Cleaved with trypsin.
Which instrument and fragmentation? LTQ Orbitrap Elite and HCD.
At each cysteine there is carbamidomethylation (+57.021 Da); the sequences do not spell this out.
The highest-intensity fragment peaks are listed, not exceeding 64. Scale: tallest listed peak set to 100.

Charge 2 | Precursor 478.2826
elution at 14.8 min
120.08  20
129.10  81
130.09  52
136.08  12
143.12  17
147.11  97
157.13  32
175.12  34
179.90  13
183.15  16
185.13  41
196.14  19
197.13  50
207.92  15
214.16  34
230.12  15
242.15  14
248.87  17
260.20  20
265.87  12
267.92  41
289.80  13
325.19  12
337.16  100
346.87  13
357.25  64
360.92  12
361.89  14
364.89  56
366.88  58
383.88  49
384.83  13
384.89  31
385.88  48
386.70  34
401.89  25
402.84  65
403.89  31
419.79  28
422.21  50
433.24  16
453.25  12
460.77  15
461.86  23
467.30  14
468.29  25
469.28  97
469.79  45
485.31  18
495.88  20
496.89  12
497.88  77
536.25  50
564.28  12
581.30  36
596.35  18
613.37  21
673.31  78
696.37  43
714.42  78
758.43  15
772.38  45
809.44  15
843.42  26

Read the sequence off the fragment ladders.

Since the precursor at m/z 478.2826 has charge 2+, its neutral mass is 954.551 Da.

From the C-terminus, the y series, with water plus one proton (19.018) as its origin:
y1 147.11: +128.09 = K
y2 260.20: +113.09 = L/I
y3 357.25: +97.05 = P
y4 485.31: +128.06 = Q
y5 613.37: +128.06 = Q
y6 714.42: +101.05 = T
The whole peptide (MH+) lies 241.14 above the last y ion, matching possibly L/I + Q (order not shown)

The b ions, taken from the N-terminus, build up from a proton (1.007):
b2 242.15: +241.14 = possibly L/I + Q (order not shown)
b? 696.37: +454.22 = a gap (residues unknown)
b? 809.44: +113.07 = L/I
Delta mass, final b ion to full peptide (MH+ minus water): 128.11 = K

So far the sequence reads (241.14 Da)TQQPLK, with masses in place of the unread parts. L is written for L/I.

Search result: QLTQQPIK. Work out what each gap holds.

Gap 241.14 -> QL (241.143)
Calculated mass 954.550 Da; observed 954.551 Da.

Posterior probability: 0.99
Fragment matches: y1 = 147.11 | y2 = 260.20 | y3 = 357.25 | y4 = 485.31 | y5 = 613.37 | y6 = 714.42 | b2 = 242.15 | b6 = 696.37 | b7 = 809.44 | y1-H2O = 129.10 | y1-NH3 = 130.09 | y4-H2O = 467.30 | y4-NH3 = 468.29 | y5-NH3 = 596.35 | b3-H2O = 325.19 | b4-H2O = 453.25 | b5-H2O = 581.30 | a2 = 214.16 | precursor-H2O²⁺ = 469.28